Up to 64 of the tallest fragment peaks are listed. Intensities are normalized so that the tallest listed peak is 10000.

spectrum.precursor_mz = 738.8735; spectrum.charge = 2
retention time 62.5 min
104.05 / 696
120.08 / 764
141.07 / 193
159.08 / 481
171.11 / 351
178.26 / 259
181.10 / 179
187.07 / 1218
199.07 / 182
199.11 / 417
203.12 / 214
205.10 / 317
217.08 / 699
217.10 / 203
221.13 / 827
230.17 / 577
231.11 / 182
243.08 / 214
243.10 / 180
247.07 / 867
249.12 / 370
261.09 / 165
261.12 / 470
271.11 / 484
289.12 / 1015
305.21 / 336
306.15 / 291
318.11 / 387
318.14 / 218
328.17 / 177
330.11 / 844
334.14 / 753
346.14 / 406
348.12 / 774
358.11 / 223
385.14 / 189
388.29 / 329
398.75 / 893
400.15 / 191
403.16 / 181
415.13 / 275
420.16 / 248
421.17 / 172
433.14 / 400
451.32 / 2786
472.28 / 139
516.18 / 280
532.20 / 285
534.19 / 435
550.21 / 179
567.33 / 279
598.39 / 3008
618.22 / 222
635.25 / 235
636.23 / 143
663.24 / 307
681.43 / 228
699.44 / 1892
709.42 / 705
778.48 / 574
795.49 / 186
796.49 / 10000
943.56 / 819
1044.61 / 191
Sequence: GEMDTFPTFK[+304.2071]
Match probability: 99%
Not ruled out: none in contention
Modifications: a TMTpro tag on K10 | Precursor mass error: +2.3 ppm | Share of listed intensity explained: 75% | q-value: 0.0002 | Protein: ATP synthase peripheral stalk subunit F6, mitochondrial (Atp5pf, P97450) | Protein positions: 85-94 | Order taken from the database: G1-E2
Interpreted peaks:
immonium M: 104.05
immonium F: 120.08
a2: 159.08
internal PT-CO: 171.11
internal PT-H2O: 181.10
b2: 187.07
internal DT-H2O: 199.07
internal PT: 199.11
internal DT: 217.08
internal TF-CO: 221.13
internal TF-H2O: 231.11
internal EM-H2O: 243.08
internal MD: 247.07
internal TF: 249.12
internal EM: 261.09
tag ion: 305.21
b3: 318.11
internal MDT-H2O: 330.11
internal MDT: 348.12
b4-H2O: 415.13
b4: 433.14
y1: 451.32
y5(2+): 472.28
b5-H2O: 516.18
b5: 534.19
y2: 598.39
b6-H2O: 663.24
y3-H2O: 681.43
y3: 699.44
y4-H2O: 778.48
y4: 796.49
y5: 943.56
y6: 1044.61

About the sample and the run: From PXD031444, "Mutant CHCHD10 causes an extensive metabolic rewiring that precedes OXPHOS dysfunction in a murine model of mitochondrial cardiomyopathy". The biological source of the sample is Mus musculus. The sample: material: heart. The peptides come from proteins digested with trypsin. Note that the data were acquired on Orbitrap Fusion Lumos with HCD fragmentation.